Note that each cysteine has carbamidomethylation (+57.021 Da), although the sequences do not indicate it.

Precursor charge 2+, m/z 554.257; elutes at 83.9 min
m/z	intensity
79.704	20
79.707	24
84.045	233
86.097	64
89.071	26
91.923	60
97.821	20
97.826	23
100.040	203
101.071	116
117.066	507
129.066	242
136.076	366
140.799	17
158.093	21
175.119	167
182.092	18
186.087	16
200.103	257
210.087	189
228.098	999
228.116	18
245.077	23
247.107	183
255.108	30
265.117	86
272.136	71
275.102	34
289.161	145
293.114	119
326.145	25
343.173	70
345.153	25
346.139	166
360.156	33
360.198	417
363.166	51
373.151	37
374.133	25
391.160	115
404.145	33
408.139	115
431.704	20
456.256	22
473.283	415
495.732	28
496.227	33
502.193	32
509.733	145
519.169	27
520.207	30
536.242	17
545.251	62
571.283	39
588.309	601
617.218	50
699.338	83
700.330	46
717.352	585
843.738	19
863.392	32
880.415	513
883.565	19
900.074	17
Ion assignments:
m/z 175.12: y1 +R
m/z 289.16: y2 +N
m/z 360.20: y3 +A
m/z 473.28: y4 +I
m/z 588.31: y5 +D
m/z 717.35: y6 +E
m/z 880.42: y7 +Y
m/z 100.04: b1 +(fo)-A
m/z 228.10: b2 +Q
m/z 391.16: b3 +Y
m/z 520.21: b4 +E
m/z 158.09: y1-NH3
m/z 272.14: y2-NH3
m/z 343.17: y3-NH3
m/z 456.26: y4-NH3
m/z 571.28: y5-NH3
m/z 699.34: y6-H2O
m/z 700.33: y6-NH3
m/z 863.39: y7-NH3
m/z 431.70: y7-H2O²⁺
m/z 495.73: y8-H2O²⁺
m/z 496.23: y8-NH3²⁺
m/z 210.09: b2-H2O
m/z 373.15: b3-H2O
m/z 374.13: b3-NH3
m/z 502.19: b4-H2O
m/z 617.22: b5-H2O
m/z 200.10: a2
m/z 363.17: a3
m/z 545.25: p-H2O²⁺
m/z 186.09: int(AN)
m/z 245.08: int(ED)
m/z 265.12: int(YE-CO)
m/z 275.10: int(YE-H2O)
m/z 293.11: int(YE)
m/z 408.14: int(YED)
m/z 84.05: Imm-E-H2O
m/z 86.10: Imm-L/I
m/z 101.07: Imm-Q
m/z 136.08: Imm-Y
Sequences that fit:
1. (fo)-AQYEDIANR: very likely, 85%
Molecular formula: C46H70N14O18; Share of listed intensity explained: 79%; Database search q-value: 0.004; Residues the ladder does not order: none

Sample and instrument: The biological source of the sample is Homo sapiens. The sample: material: cell line lysate, R-catcher-enriched proteins; treatment: R-catcher pull-down (N-terminal arginylation binder); extract: whole-protein tryptic digest, high-pH RPLC fractionated; fraction: high-pH fraction 09. For digestion, trypsin was used. Which instrument and fragmentation? Q Exactive and HCD.